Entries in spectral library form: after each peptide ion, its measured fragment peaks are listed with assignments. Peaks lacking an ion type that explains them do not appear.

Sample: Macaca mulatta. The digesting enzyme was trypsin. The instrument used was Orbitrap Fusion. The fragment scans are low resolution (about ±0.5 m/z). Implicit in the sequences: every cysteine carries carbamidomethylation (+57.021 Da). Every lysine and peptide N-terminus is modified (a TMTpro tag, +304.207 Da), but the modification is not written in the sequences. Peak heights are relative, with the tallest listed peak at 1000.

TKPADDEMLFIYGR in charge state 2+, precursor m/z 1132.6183
655.34 | 200 y5,
820.47 | 160 b2-H2O,
838.57 | 625 b2,
899.40 | 262 y7,
1010.49 | 140 y8-H2O,
1028.42 | 974 y8,
1029.47 | 399 y8 isotope,
1121.65 | 474 b5,
1123.58 | 199 parent-H2O(2+),
1143.51 | 873 y9,
1144.48 | 416 y9 isotope,
1236.71 | 794 b6,
1237.63 | 275 b6 isotope,
1240.48 | 228 y10-H2O,
1365.69 | 186 b7,
1426.62 | 1000 y12,
1427.58 | 673 y12 isotope,
1858.92 | 189 y13,
1870.02 | 162 b11
Match confidence: confident, 99%

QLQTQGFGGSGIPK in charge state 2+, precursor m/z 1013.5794
433.24 | 79 b1,
451.29 | 66 y1,
546.36 | 73 b2,
548.34 | 822 y2,
549.33 | 122 y2 isotope,
674.43 | 108 b3,
718.53 | 62 y4,
775.51 | 62 b4,
862.51 | 64 y6,
903.46 | 120 b5,
919.56 | 135 y7,
960.41 | 93 b6,
961.41 | 57 b6 isotope,
1066.53 | 67 y8,
1106.56 | 55 y9-NH3,
1107.63 | 195 b7,
1123.62 | 100 y9,
1124.78 | 55 y9 isotope,
1308.73 | 105 b10,
1352.74 | 128 y11,
1365.79 | 88 b11,
1450.80 | 80 a12,
1478.83 | 1000 b12,
1479.76 | 281 b12 isotope,
1480.83 | 91 y12,
1593.79 | 52 y13
Match confidence: confident, 99%